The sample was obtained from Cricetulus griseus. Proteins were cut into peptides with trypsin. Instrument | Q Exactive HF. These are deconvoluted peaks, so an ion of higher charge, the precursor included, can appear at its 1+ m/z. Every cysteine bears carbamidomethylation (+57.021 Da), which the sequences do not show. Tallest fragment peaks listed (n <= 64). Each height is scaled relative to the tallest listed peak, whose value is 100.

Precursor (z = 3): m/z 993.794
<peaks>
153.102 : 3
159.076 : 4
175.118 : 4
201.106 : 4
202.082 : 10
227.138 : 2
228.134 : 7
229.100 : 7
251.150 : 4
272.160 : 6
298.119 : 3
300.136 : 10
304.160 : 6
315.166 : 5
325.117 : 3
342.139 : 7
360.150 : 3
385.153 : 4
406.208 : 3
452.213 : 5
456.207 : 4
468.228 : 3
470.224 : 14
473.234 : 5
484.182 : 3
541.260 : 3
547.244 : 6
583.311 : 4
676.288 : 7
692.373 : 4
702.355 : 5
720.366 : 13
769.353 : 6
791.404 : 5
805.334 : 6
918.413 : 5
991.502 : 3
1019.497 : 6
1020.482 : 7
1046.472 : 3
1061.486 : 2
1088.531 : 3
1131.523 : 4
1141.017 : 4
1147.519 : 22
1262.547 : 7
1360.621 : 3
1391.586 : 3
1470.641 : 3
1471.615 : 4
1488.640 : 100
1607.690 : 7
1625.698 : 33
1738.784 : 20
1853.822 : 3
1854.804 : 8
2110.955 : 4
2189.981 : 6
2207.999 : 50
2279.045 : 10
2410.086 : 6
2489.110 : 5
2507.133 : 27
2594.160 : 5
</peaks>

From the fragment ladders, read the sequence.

The neutral mass calculated from the precursor m/z 993.794 and charge 3+ is 2978.360 Da.

We read the y series from the C-terminus, starting from water plus a proton (19.018):
y1 175.118: +156.100 = R
y2 304.160: +129.042 = E
y4 547.244: +243.084 = a mass that would fit D + Q, or E + N, or G + W
y5 676.288: +129.044 = E
y6 805.334: +129.046 = E
y7 918.413: +113.079 = L/I
y8 1046.472: +128.059 = Q
y9 1147.519: +101.047 = T
y10 1262.547: +115.028 = D
y11 1391.586: +129.039 = E
y12 1488.640: +97.054 = P
y13 1625.698: +137.058 = H
y14 1738.784: +113.086 = L/I
y15 1853.822: +115.038 = D
y? 2110.955: +257.133 = a mass that would fit A + W, or E + K, or R + T
y? 2207.999: +97.044 = P
y? 2279.045: +71.046 = A
y? 2410.086: +131.041 = M
y? 2507.133: +97.047 = P
y? 2594.160: +87.027 = S
The whole peptide (MH+) lies 385.21 above the last y ion, matching residues not identified by this step

b ladder from the N-terminus, baseline proton = 1.007:
b2 159.076: +158.069 = a mass that would fit A + S, or G + T
b3 272.160: +113.084 = L/I
b5 473.234: +201.074 = a mass that would fit N + S

Between the cleavages of b 272.160 and y 2594.160, by the precursor mass: 114.05 = N

These singly charged ions give only part of the sequence: [gap 158.069]LNSPMAP[gap 257.133]DLHPEDTQLEE[gap 243.084]ER. L is written for L/I.

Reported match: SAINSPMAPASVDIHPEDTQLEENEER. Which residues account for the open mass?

158.069 = SA (calculated 158.069)
257.133 = ASV (calculated 257.138)
243.084 = NE (calculated 243.086)
Peptide mass: 2978.356 Da (calculated).

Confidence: secure, 99%
Peak assignments: 159.076: b2; 175.118: y1; 201.106: internal-PM-CO; 202.082: internal-NS; 228.134: internal-IN; 229.100: internal-PM; 251.150: internal-IH; 272.160: b3; 300.136: internal-PMA; 304.160: y2; 315.166: internal-INS; 456.207: b5-NH3; 468.228: internal-PMAPA; 470.224: internal-PASVD; 473.234: b5; 547.244: y4; 583.311: internal-PASVDI; 676.288: y5; 805.334: y6; 918.413: y7; 1046.472: y8; 1147.519: y9; 1262.547: y10; 1391.586: y11; 1470.641: y12-H2O; 1471.615: y12-NH3; 1488.640: y12; 1607.690: y13-H2O; 1625.698: y13; 1738.784: y14; 1853.822: y15; 2110.955: y18; 2189.981: y19-H2O; 2207.999: y19; 2279.045: y20; 2410.086: y21; 2489.110: y22-H2O; 2507.133: y22; 2594.160: y23